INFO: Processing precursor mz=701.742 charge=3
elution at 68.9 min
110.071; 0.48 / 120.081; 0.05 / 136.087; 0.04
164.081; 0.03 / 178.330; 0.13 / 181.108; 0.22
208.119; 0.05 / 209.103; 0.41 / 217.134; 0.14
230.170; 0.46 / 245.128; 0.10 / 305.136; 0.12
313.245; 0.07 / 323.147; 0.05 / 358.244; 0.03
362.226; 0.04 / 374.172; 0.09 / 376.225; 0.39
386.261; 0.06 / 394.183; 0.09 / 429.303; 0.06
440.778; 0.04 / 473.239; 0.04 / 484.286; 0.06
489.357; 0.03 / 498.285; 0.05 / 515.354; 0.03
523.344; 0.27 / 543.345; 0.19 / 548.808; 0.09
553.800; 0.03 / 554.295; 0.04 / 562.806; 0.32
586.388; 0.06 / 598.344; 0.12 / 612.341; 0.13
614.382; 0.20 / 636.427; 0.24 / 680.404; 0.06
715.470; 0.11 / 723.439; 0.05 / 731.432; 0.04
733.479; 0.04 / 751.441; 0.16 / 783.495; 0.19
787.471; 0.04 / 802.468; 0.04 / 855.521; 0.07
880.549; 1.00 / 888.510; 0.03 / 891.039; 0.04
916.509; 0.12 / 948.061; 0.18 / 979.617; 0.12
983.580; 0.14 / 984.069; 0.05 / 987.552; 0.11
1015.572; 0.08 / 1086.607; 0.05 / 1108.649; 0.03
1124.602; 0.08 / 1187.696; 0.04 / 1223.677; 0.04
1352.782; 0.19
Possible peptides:
1. HANAK[TMT6plex]PFEVPFLK[TMT6plex]F	secure
Modified residues: a TMT 6/10/11-plex tag on K5 and a TMT 6/10/11-plex tag on K13
Formula: C97[13C]8H157N21[15N]2O22
Monoisotopic mass: 2102.2083 Da
Explained intensity: 81%
Cleavages seen: 11 of 13
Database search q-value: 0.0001
Source protein: ADP-sugar pyrophosphatase (NUDT5, Q9UKK9)
Species: Homo sapiens
Precursor neutral mass: 2102.204 Da
Order not shown by the fragments: P6-F7, K13-F14
Marked peaks: 110.071 is imm(H); 120.081 is imm(F); 181.108 is a2; 209.103 is b2; 217.134 is int(PF-28); 230.170 is intact tag; 245.128 is int(PF); 305.136 is b3-18; 323.147 is b3; 374.172 is int(PFE); 376.225 is b5^2+; 394.183 is b4; 429.303 is int(AK[TMT6plex]); 440.778 is y5^2+; 473.239 is int(PFEV); 498.285 is b7^2+; 523.344 is y2; 543.345 is int(NAK[TMT6plex]); 553.800 is b8-18^2+; 554.295 is b8-17^2+; 562.806 is b8^2+; 612.341 is b9^2+; 614.382 is int(ANAK[TMT6plex]); 636.427 is y3; 715.470 is int(PFLK[TMT6plex]); 731.432 is int(K[TMT6plex]PFE); 751.441 is b5; 783.495 is y4; 855.521 is y10^2+; 880.549 is y5; 891.039 is y11^2+; 948.061 is y12^2+; 979.617 is y6; 983.580 is y13^2+; 1108.649 is y7; 1124.602 is b8; 1223.677 is b9; 1352.782 is y9

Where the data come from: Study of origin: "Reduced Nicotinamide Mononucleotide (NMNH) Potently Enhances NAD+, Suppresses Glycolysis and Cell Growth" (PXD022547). Source organism: Homo sapiens. Conditions of this sample: material: cultured cells. Proteolysis: trypsin. The mass spectrometer used was Orbitrap Fusion Lumos, with HCD as the fragmentation method.